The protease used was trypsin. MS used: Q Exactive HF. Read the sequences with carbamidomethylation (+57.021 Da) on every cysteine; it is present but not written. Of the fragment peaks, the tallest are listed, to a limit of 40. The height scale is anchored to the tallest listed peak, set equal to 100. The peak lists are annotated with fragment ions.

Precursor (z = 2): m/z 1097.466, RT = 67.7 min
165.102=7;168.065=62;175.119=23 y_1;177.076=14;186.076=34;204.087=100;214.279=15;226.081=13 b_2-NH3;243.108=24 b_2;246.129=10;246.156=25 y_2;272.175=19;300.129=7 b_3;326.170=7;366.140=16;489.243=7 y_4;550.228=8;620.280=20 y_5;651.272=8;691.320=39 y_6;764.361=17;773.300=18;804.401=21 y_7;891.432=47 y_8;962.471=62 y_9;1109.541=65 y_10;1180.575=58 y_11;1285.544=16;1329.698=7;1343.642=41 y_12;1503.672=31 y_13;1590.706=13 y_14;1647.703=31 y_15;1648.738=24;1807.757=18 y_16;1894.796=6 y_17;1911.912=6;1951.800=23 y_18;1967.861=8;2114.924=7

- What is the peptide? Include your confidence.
  NQGSCGSCYAFASLAMNEAR
Conf.: 0.90